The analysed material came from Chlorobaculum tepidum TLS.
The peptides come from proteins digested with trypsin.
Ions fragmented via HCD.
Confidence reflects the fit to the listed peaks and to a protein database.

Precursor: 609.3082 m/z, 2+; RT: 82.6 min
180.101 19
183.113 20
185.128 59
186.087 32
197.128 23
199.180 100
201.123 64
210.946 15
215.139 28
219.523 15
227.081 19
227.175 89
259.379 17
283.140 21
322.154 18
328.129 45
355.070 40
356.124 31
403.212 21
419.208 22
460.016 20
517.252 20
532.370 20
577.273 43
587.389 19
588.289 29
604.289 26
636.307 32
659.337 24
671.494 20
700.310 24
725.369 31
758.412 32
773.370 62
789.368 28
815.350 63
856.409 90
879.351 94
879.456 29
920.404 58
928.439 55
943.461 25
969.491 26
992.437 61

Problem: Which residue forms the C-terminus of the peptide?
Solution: Arginine, i.e. R.

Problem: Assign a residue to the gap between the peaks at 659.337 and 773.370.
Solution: The spacing comes out at 114.033. That corresponds to asparagine (N), residue mass 114.043.

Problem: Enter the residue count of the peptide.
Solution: 11 residues.

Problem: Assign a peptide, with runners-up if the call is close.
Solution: ALIM[Oxidation]NAANPMR (0.99)

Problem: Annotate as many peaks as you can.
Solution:
856.409 y8-CH4SO
773.370 y7
185.128 b2
920.404 y8
588.289 y5
969.491 y9-CH4SO
659.337 y6
403.212 y3
517.252 y4